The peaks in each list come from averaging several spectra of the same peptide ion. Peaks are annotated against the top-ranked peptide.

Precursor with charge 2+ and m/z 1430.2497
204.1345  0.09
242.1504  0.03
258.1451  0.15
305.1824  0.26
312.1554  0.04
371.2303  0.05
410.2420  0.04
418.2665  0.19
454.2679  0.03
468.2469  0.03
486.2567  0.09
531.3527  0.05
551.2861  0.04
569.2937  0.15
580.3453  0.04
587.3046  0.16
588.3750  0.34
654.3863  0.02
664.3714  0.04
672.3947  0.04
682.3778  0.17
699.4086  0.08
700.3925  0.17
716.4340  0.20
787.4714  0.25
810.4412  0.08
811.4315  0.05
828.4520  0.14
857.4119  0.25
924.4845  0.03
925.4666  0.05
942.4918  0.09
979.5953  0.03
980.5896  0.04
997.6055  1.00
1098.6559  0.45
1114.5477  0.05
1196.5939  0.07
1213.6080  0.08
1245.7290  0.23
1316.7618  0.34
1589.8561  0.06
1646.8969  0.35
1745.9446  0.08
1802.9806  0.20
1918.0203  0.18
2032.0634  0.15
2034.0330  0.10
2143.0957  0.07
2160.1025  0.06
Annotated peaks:
m/z 204.1345: y2
m/z 242.1504: internal LQ
m/z 258.1451: b3
m/z 305.1824: y3
m/z 371.2303: b4
m/z 410.2420: internal PLAQ
m/z 418.2665: y4
m/z 468.2469: b5-H2O
m/z 486.2567: b5
m/z 531.3527: y5
m/z 569.2937: b6-H2O
m/z 580.3453: internal PLAQGL
m/z 587.3046: b6
m/z 588.3750: y6
m/z 672.3947: a7
m/z 682.3778: b7-H2O
m/z 699.4086: y7-NH3
m/z 700.3925: b7
m/z 716.4340: y7
m/z 787.4714: y8
m/z 810.4412: b8-H2O
m/z 811.4315: b8-NH3
m/z 828.4520: b8
m/z 924.4845: b9-H2O
m/z 925.4666: b9-NH3
m/z 942.4918: b9
m/z 979.5953: y10-H2O
m/z 980.5896: y10-NH3
m/z 997.6055: y10
m/z 1098.6559: y11
m/z 1114.5477: b11
m/z 1196.5939: b12-NH3
m/z 1213.6080: b12
m/z 1245.7290: y12
m/z 1316.7618: y13
m/z 1589.8561: y15
m/z 1646.8969: y16
m/z 1745.9446: y17
m/z 1802.9806: y18
m/z 1918.0203: y19
m/z 2032.0634: y20
m/z 2143.0957: y21-NH3
m/z 2160.1025: y21
Best candidate: SGLLDTLQNN[+0.9840]GVGC[+57.0215]IAFTPLAQGLLTGK (secure)
Molecular formula: C125H207N33O41S
Bond coverage: 22 of 27
Source protein: L-glyceraldehyde 3-phosphate reductase (gpr, Q46851)
Position in protein: 206-233
Taxon: Escherichia coli

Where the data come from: Taxon: Escherichia coli. Ion dissociation was performed by HCD.